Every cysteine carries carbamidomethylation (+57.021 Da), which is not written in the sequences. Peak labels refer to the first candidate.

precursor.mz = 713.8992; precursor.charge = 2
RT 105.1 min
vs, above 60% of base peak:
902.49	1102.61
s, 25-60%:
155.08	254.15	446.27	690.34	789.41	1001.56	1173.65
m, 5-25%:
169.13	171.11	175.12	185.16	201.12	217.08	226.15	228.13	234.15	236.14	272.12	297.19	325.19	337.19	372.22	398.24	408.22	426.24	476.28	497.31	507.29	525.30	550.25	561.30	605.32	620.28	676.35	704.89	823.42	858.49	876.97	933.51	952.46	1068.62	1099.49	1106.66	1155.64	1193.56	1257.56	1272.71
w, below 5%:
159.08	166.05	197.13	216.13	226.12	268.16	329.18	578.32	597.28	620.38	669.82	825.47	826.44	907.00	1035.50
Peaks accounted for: 175.12 = y1; 446.27 = y4; 561.30 = y5; 690.34 = y6; 789.41 = y7; 902.49 = y8; 1001.56 = y9; 1102.61 = y10; 1173.65 = y11; 1272.71 = y12; 155.08 = b2; 254.15 = b3; 325.19 = b4; 426.24 = b5; 525.30 = b6; 372.22 = y3-NH3; 1155.64 = y11-H2O; 578.32 = y11-H2O++; 236.14 = b3-H2O; 408.22 = b5-H2O; 507.29 = b6-H2O; 620.38 = b7-H2O; 226.15 = a3; 297.19 = a4; 398.24 = a5; 497.31 = a6; 704.89 = precursor-H2O++; 159.08 = internal GT; 169.13 = internal PV-CO; 197.13 = internal PV; 201.12 = internal TV; 268.16 = internal PVA
Suggested sequence: GPVATVIVEDGTLR
Probability correct: 0.99
Monoisotopic mass: 1425.7827 Da; Precursor mass error: +0.8 ppm; Intensity explained: 69%; Bonds covered: 10 of 13; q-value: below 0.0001; Taxon: Aquifex aeolicus; Neutral mass: 1425.784 Da
Further peaks fit a co-eluting peptide: AVGTM(+15.99)EFAEEISK (2+, m/z 714.34): 171.11 = b2; 228.13 = b3; 234.15 = y2; 329.18 = b4; 605.32 = y5; 676.35 = y6; 823.42 = y7; 952.46 = y8; 1099.49 = y9; 1257.56 = y11

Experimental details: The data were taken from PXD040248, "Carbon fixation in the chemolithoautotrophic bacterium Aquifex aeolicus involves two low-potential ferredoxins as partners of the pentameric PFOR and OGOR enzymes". The sample was prepared from Aquifex aeolicus. Cells lysed, total soluble and membrane proteins solubilised in 5% SDS, trypsin digested on S-Trap micro columns; nano-LC C18 (EASY-spray) on Q Exactive Plus, top-10 data-dependent acquisition, Proteome Discoverer/Sequest search. Recorded for this sample: strain: VF5; material: cells; medium: SME mineral medium with thiosulfate under H2/CO2; time: late exponential phase; extract: total protein extract (5% SDS), S-Trap digestion. Proteins were cut into peptides with trypsin. Fragmentation by HCD.